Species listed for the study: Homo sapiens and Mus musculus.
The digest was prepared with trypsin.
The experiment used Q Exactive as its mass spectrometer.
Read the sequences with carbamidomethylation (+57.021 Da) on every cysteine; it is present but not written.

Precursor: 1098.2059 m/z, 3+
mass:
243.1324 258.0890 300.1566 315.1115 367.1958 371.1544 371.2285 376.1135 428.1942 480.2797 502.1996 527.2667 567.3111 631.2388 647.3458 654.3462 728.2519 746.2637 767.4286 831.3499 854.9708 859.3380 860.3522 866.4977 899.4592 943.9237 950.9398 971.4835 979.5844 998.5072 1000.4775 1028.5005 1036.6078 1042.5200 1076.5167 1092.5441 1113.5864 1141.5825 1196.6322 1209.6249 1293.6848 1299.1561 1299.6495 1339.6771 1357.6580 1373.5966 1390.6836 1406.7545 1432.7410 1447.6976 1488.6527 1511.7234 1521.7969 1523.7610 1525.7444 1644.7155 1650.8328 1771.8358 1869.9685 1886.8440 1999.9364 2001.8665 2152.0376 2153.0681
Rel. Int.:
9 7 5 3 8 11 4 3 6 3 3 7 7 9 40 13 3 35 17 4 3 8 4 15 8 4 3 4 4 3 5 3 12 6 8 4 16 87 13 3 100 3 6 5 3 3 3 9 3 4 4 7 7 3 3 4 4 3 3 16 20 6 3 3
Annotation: 243.13 (b(2)); 258.09 (int PC); 300.16 (b(3)); 315.11 (int PCG); 367.20 (y(3)); 371.15 (int PTGD); 428.19 (int LPCG); 480.28 (y(4)); 502.20 (int PTGDM); 527.27 (int PCGLV); 567.31 (y(5)); 631.24 (int PTGDME); 647.35 (y(12)^2+); 654.35 (y(6)); 767.43 (y(7)); 866.50 (y(8)); 943.92 (b(18)^2+); 971.48 (b(9)); 979.58 (y(9)); 1000.48 (b(19)^2+); 1036.61 (y(10)); 1042.52 (b(10)); 1076.52 (y(20)^2+); 1092.54 (prec-NH3^3+); 1113.59 (a(11)); 1141.58 (b(11)); 1196.63 (y(11)); 1293.68 (y(12)); 1339.68 (b(13)); 1406.75 (y(13)); 1447.70 (y(27)^2+); 1511.72 (b(15)); 1521.80 (y(14)); 1525.74 (y(29)^2+); 1650.83 (y(15)); 1771.84 (b(17)); 1886.84 (b(18)); 1999.94 (b(19)); 2152.04 (y(20))
Putative peptide: LEGVDEATRAVPTGDMEDLPCGLVLSSIGYK
How sure: 99%
Modified residues: only the fixed ones | Calculated monoisotopic mass: 3291.6003 Da | Bonds covered: 21 of 30 | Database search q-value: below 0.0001 | Species: Homo sapiens | Residues the ladder does not order: L1-E2, D5-R9, P12-T13, G14-D15, G29-K31